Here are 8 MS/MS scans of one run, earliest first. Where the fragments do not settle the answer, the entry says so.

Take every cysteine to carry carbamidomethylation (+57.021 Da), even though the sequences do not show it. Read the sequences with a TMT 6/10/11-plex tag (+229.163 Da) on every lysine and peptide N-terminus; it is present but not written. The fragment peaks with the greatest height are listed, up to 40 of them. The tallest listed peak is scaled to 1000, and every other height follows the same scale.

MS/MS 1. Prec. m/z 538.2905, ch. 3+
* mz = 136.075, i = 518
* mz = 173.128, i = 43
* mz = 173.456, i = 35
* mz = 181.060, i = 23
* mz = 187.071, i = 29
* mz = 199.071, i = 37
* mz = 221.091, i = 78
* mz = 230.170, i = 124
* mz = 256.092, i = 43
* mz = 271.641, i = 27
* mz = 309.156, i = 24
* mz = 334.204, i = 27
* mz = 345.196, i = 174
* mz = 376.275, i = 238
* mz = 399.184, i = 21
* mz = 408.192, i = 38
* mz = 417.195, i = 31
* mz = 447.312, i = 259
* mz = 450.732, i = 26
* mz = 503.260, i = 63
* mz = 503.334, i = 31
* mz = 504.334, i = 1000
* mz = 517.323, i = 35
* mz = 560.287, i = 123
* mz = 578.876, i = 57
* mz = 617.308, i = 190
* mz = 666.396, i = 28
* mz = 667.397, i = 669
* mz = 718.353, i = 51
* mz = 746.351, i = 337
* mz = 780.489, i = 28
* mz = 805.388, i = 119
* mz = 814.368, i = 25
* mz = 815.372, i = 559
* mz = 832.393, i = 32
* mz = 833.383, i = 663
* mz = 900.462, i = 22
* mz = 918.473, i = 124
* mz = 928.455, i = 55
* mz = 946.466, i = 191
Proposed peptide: N[Deamidated]GTGGESIYGAK (0.99)
Peaks accounted for:
y_1	376.28
y_2	447.31
y_3	504.33
y_4	667.40
y_4²⁺	334.20
b_1	345.20
b_3	503.26
b_4	560.29
b_5	617.31
b_6	746.35
b_7	833.38
b_8	946.47
b_7-H2O	815.37
b_8-H2O	928.46
a_6	718.35
a_7	805.39
a_8	918.47
int GE	187.07
int YG	221.09
imm. Y	136.08
whole tag	230.17

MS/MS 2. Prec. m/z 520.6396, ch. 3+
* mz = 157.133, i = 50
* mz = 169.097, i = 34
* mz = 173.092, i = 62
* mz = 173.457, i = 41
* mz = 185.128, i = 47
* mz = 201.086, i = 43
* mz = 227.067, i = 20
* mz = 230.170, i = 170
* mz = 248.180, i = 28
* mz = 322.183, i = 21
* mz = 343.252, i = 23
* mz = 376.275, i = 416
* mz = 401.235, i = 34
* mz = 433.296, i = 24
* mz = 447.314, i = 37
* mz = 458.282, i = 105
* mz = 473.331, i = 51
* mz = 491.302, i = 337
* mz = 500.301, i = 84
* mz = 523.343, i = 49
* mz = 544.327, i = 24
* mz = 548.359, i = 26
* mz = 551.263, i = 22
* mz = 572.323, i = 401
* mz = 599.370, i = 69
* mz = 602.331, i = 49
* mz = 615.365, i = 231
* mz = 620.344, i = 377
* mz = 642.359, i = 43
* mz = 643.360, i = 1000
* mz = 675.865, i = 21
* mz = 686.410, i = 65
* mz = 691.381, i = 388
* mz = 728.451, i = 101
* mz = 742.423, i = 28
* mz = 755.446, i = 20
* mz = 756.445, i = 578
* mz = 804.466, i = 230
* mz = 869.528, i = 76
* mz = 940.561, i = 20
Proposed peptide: LN[Deamidated]NAILAEDK (0.95)
Peaks accounted for:
y_1	376.28
y_2	491.30
y_3	620.34
y_4	691.38
y_5	804.47
b_1	343.25
b_2	458.28
b_3	572.32
b_4	643.36
b_5	756.45
b_6	869.53
b_7	940.56
y_3-H2O	602.33
a_3	544.33
a_4	615.37
a_5	728.45
int AI-CO	157.13
int AE-CO	173.09
int AI	185.13
int AE	201.09
whole tag	230.17

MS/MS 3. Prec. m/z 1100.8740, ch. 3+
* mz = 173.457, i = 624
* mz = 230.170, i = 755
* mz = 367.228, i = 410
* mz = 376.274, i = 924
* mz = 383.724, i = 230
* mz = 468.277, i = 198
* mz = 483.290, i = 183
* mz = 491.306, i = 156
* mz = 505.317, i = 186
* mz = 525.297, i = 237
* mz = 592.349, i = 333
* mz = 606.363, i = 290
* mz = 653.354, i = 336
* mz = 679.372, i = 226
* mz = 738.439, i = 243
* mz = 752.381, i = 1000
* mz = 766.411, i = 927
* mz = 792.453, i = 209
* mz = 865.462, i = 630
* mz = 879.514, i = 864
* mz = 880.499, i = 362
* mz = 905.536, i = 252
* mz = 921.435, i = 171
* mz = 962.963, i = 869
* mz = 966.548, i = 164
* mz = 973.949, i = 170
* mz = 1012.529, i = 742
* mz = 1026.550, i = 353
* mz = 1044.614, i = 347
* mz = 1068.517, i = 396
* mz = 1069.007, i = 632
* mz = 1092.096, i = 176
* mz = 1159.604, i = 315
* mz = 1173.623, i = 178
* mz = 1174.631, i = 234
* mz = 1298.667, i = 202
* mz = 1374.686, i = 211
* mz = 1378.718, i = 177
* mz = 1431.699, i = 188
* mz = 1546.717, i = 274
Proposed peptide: HTGAGILSM[Oxidation]ANSGPNTN[Deamidated]GSQFFICTDK (0.80) or HTGAGILSM[Oxidation]ANSGPN[Deamidated]TNGSQFFICTDK (0.05)
Peaks accounted for for the first candidate:
y_1	376.27
y_2	491.31
y_3	592.35
y_4	752.38
y_5	865.46
y_6	1012.53
y_7	1159.60
y_9	1374.69
y_10	1431.70
y_11	1546.72
b_1	367.23
b_2	468.28
b_3	525.30
b_5	653.35
b_6²⁺	383.72
b_7	879.51
b_8	966.55
b_11	1298.67
y_14-NH3²⁺	921.44
b_13-CH4SO	1378.72
whole tag	230.17

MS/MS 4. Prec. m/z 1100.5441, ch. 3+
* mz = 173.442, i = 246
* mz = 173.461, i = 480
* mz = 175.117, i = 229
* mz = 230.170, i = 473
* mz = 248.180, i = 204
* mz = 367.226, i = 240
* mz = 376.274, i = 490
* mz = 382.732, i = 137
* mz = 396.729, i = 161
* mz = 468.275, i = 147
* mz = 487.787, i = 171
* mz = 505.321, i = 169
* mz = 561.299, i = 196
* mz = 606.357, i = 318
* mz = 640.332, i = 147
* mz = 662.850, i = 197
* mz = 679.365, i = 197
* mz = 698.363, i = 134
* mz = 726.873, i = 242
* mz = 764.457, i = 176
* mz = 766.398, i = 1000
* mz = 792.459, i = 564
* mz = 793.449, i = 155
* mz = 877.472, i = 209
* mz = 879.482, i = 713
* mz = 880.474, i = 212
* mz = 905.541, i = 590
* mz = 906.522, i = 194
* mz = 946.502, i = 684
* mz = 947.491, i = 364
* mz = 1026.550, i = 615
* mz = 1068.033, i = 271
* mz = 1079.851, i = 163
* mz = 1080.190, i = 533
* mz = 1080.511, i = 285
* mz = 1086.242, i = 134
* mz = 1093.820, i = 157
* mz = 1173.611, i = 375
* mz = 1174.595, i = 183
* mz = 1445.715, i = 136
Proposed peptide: HTGPGILSM[Oxidation]ANAGANTN[Deamidated]GSQFFICTEK as its M+1 isotope (0.80) or HTGPGILSM[Oxidation]ANAGAN[Deamidated]TNGSQFFICTEK as its M+1 isotope (0.10)
Peaks accounted for for the first candidate:
y_1	376.27
y_2	505.32
y_3	606.36
y_4	766.40
y_5	879.48
y_6	1026.55
y_7	1173.61
y_10	1445.72
y_18²⁺	1080.51
b_1	367.23
b_2	468.28
b_5	679.37
b_6	792.46
b_6²⁺	396.73
b_7	905.54
b_11²⁺	662.85
b_12²⁺	698.36
b_13²⁺	726.87
b_8-H2O²⁺	487.79
b_9-H2O²⁺	561.30
a_6	764.46
whole tag	230.17

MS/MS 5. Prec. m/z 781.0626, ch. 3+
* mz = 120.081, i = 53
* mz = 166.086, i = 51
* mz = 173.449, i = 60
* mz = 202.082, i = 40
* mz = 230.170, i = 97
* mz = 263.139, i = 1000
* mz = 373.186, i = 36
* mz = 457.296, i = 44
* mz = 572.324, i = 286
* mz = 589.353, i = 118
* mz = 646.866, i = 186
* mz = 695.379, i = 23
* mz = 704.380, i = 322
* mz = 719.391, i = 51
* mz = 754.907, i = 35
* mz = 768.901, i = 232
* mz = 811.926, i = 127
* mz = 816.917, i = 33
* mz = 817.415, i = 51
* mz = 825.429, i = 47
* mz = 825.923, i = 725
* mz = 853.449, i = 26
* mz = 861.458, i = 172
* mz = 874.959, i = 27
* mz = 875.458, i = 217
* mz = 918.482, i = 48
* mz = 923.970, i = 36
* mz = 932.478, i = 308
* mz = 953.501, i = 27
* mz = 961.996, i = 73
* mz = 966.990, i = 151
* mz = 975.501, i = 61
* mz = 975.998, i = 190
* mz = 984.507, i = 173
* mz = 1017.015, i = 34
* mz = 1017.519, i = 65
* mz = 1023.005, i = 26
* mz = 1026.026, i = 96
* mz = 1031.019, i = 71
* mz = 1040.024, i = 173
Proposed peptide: GGLDFTKDDENVNSQPF (0.99)
Peaks accounted for:
y_1	166.09
y_2	263.14
b_3	457.30
b_4	572.32
b_5	719.39
b_7²⁺	589.35
b_8²⁺	646.87
b_9²⁺	704.38
b_10²⁺	768.90
b_11²⁺	825.92
b_12²⁺	875.46
b_13²⁺	932.48
b_14²⁺	976.00
b_15²⁺	1040.02
y_3-H2O	373.19
b_9-H2O²⁺	695.38
b_11-H2O²⁺	816.92
b_11-NH3²⁺	817.42
b_13-NH3²⁺	923.97
b_14-H2O²⁺	966.99
b_15-H2O²⁺	1031.02
int NS	202.08
imm. F	120.08
whole tag	230.17

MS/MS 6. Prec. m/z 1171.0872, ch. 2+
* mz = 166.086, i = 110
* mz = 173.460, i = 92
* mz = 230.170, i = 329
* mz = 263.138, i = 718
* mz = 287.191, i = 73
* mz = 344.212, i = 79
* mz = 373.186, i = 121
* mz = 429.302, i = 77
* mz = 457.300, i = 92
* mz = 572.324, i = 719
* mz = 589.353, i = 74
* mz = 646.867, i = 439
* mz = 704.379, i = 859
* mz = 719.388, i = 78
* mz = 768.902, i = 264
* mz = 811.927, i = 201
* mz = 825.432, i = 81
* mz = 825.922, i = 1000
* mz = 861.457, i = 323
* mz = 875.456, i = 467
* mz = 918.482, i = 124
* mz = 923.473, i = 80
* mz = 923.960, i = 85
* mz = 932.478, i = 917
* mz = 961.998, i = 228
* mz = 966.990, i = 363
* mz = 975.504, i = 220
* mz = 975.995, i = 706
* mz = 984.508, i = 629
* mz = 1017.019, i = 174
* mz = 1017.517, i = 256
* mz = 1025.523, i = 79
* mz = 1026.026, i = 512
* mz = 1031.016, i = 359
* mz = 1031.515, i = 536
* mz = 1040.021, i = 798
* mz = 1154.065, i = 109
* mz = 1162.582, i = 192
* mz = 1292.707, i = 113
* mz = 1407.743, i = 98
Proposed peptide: GGLDFTKDDENVNSQPF (0.99)
Peaks accounted for:
y_1	166.09
y_2	263.14
b_1	287.19
b_2	344.21
b_3	457.30
b_4	572.32
b_5	719.39
b_8²⁺	646.87
b_9	1407.74
b_9²⁺	704.38
b_10²⁺	768.90
b_11²⁺	825.92
b_12²⁺	875.46
b_13²⁺	932.48
b_14²⁺	976.00
b_15²⁺	1040.02
y_3-H2O	373.19
b_13-H2O²⁺	923.47
b_13-NH3²⁺	923.96
b_14-H2O²⁺	966.99
b_15-H2O²⁺	1031.02
b_15-NH3²⁺	1031.52
a_3	429.30
precursor-NH3²⁺	1162.58
whole tag	230.17

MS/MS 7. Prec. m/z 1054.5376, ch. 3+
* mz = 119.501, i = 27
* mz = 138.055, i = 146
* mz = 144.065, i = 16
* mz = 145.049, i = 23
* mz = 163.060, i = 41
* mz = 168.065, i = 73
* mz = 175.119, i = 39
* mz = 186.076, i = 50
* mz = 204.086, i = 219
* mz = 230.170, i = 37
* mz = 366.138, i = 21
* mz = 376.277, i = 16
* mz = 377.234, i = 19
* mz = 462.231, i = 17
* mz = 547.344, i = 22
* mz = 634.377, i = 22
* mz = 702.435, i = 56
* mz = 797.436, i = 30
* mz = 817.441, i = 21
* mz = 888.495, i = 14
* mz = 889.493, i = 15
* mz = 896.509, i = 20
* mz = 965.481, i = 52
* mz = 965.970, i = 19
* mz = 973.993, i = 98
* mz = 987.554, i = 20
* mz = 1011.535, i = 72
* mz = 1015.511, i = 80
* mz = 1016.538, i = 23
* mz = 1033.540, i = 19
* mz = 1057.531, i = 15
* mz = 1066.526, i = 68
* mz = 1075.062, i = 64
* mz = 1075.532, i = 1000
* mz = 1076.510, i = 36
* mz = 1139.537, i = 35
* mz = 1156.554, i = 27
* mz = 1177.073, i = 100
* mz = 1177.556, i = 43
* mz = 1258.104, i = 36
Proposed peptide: NMITGAAQM[Oxidation]DGGILVVSGPDGPMPQTK as its M+2 isotope (0.50) or NMITGAAQ[Deamidated]M[Oxidation]DGGILVVSGPDGPMPQTK as its M+1 isotope (0.05)
The extra dalton could be deamidation or an isotope peak.
Peaks accounted for for the first candidate:
y_1	376.28
y_4	702.44
y_7	987.55
b_6	817.44
b_7	888.50
b_8	1016.54
whole tag	230.17
b_7 isotope	889.49

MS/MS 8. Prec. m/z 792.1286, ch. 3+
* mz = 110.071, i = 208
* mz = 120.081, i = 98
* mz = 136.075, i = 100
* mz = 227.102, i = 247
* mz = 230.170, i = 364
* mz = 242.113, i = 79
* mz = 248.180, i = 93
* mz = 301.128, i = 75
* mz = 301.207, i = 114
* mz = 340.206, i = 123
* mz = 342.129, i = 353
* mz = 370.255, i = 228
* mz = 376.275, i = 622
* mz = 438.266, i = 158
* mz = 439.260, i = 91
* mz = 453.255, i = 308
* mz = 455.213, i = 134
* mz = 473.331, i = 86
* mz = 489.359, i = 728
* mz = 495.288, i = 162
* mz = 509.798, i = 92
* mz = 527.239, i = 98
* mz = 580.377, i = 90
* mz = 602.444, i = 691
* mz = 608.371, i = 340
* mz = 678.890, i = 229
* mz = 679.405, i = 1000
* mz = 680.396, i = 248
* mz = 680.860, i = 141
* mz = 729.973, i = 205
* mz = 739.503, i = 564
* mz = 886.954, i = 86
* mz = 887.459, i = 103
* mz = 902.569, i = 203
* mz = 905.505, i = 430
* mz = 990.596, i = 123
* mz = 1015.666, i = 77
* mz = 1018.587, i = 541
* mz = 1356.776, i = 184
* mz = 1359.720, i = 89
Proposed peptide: AHGLAPEIPEDLYHLIK (0.90)
Peaks accounted for:
y_1	376.28
y_2	489.36
y_3	602.44
y_4	739.50
y_4²⁺	370.26
y_5	902.57
y_9	1356.78
y_9²⁺	678.89
b_1	301.21
b_2	438.27
b_3	495.29
b_4	608.37
b_5	679.41
b_5²⁺	340.21
b_7	905.51
b_7²⁺	453.26
b_8	1018.59
b_8²⁺	509.80
b_11	1359.72
b_14²⁺	886.95
a_4	580.38
a_8	990.60
int PE	227.10
int YH	301.13
int PED	342.13
int IPED	455.21
imm. H	110.07
imm. Y	136.08
whole tag	230.17
b_14²⁺ isotope	887.46

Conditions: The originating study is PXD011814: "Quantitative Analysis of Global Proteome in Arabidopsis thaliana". Source species: Arabidopsis thaliana. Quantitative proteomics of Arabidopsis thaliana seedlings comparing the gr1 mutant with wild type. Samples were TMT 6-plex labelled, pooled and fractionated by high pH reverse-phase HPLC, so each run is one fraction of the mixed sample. Conditions of this sample: material: seedling. The protease used was trypsin. The measurements used Q Exactive as the mass spectrometer and HCD for fragmentation.